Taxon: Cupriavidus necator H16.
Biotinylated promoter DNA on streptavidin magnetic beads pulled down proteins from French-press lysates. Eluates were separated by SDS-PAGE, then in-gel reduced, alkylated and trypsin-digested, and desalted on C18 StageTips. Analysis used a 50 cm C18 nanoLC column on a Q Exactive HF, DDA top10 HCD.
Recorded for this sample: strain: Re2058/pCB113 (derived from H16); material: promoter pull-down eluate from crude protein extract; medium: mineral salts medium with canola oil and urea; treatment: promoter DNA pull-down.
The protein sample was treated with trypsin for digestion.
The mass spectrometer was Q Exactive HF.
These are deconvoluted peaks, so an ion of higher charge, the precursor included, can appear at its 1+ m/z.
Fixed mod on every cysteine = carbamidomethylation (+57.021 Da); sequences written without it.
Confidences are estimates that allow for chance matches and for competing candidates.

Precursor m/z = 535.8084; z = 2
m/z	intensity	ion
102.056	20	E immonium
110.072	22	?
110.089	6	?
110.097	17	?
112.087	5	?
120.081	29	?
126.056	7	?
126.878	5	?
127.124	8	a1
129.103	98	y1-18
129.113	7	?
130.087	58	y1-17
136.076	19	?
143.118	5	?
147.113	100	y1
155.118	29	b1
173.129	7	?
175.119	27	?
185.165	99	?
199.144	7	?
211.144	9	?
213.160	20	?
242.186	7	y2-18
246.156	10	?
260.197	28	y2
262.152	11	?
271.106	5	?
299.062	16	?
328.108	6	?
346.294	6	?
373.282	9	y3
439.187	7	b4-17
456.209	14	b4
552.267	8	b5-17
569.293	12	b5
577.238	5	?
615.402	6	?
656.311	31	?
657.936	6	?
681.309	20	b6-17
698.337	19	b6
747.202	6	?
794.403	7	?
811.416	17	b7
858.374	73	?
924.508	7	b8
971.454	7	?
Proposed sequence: [Delta:H(2)C(2)]-KGEDIELLK
Chance of being right: 85%
Competing matches: none found
Mods: an acetaldehyde adduct on the N-terminus
Backbone bonds with an ion: 6 of 8
Protein match: Small ribosomal subunit protein uS3 (rpsC, Q0K625)
Organism: Cupriavidus necator
Neutral mass: 1069.602 Da